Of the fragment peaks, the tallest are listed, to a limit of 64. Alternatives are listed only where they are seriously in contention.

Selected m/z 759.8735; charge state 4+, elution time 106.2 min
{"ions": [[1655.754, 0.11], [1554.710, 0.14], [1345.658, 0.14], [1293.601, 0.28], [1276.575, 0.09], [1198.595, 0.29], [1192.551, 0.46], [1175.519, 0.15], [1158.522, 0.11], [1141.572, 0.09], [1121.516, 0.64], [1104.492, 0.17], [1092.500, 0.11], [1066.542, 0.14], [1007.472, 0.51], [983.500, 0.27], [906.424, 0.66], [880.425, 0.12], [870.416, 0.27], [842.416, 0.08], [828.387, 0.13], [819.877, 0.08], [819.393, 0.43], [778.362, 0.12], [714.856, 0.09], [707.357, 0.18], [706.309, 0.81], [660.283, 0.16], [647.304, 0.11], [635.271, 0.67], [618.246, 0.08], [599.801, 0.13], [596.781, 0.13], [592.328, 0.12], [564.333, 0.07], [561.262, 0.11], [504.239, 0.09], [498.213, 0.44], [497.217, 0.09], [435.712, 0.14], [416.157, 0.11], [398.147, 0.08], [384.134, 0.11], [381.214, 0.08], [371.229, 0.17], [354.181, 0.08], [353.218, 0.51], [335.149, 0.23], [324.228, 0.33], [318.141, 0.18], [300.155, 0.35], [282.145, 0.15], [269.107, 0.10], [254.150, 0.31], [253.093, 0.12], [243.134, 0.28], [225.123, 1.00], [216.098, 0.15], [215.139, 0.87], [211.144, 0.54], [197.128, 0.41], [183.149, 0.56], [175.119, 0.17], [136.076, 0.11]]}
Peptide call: ELGVPIIMHDYLTGGFTANTSLAHYC[Carbamidomethyl]R 0.99
Modified residues: carbamidomethylation on C26
Chemical formula: C135H206N36O40S2
Precursor error: +0.5 ppm
Matched intensity: 81%
Backbone bonds with an ion: 16 of 26
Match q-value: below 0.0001
Source protein: Ribulose bisphosphate carboxylase large chain (rbcL, O63094)
Position in protein: 259-285
Observed mass: 3035.465 Da
Order not fixed by the main ion series: E1-L2, V4-M8, H9-L12, G14-F16
Fragment matches: 136.076 immonium Y | 175.119 y1+ | 183.149 int(PI-CO) | 197.128 int(VP) | 211.144 int(PI) | 215.139 a2+ | 216.098 int(NT) | 225.123 b2-H2O+ | 243.134 b2+ | 253.093 int(HD) | 254.150 int(GVP) | 269.107 int(MH) | 282.145 b3-H2O+ | 300.155 b3+ | 318.141 y4++ | 324.228 int(PII) | 335.149 y2+ | 381.214 b4-H2O+ | 384.134 int(MHD) | 416.157 int(HDY) | 497.217 int(IMHD) | 498.213 y3+ | 504.239 y8++ | 561.262 y9++ | 592.328 int(PIIMH) | 596.781 y10++ | 618.246 y4-NH3+ | 635.271 y4+ | 647.304 y11++ | 706.309 y5+ | 707.357 int(PIIMHD) | 819.393 y6+ | 819.877 y15-NH3++ | 828.387 y15++ | 906.424 y7+ | 1007.472 y8+ | 1092.500 y19++ | 1104.492 y9-NH3+ | 1121.516 y9+ | 1175.519 y10-NH3+ | 1192.551 y10+ | 1276.575 y11-NH3+ | 1293.601 y11+ | 1554.710 y14+ | 1655.754 y15+

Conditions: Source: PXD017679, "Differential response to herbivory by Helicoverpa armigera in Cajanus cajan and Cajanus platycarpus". Taxonomy: Cajanus cajan. Experimental condition: material: leaf. Proteolysis: trypsin. Acquisition instrument: Q Exactive HF.